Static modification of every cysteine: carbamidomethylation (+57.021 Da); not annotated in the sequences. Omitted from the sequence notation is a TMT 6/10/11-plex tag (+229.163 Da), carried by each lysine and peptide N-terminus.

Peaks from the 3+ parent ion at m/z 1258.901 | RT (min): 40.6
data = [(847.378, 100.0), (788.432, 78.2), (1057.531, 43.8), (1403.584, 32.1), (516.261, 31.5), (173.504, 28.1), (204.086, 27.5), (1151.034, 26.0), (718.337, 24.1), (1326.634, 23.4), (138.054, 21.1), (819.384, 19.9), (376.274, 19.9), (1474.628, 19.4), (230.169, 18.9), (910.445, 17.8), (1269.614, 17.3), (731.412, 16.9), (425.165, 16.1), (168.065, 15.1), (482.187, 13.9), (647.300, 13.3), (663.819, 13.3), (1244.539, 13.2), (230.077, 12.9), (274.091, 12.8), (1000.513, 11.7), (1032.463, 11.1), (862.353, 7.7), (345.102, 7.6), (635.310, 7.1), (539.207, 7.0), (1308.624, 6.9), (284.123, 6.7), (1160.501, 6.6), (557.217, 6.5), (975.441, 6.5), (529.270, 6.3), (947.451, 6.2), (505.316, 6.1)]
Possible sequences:
#1 GGGDMAEPSEAGDAPPDDGPPGELGPDGPDGPEEK, 90%
Formula: C152[13C]8H242N38[15N]2O63S; Matched intensity: 80%; Species: Homo sapiens; Specificity: one end was not made by the enzyme
Peak assignments:
y1	376.274
y2	505.316
y4	731.412
y5	788.432
y7	1000.513
y8	1057.531
y8++	529.270
y10	1269.614
y10++	635.310
y11	1326.634
y11++	663.819
y16++	910.445
y21++	1151.034
b4	516.261
b5	647.300
b6	718.337
b7	847.378
b10	1160.501
b13	1403.584
b14	1474.628
y11-H2O	1308.624
a7	819.384
int. GGD	230.077
int. DAP	284.123
int. PPDD	425.165
int. PPDDG	482.187
int. PDGPDG	539.207
int. PSEAGD	557.217
intact tag	230.169

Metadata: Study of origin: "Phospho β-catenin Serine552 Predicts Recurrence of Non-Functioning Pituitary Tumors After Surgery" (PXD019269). Organism(s): Homo sapiens. Conditions of this sample: material: pituitary tumour tissue; clinical group: non-functioning pituitary tumour; extract: TiO2 phosphopeptide enrichment; tmt channels: non-invasive/non-recurrent (126), invasive (127, 129), recurrent (130); fraction: bRPLC fraction 12. The sample was digested using trypsin. MS/MS on LTQ Orbitrap, fragmentation by HCD.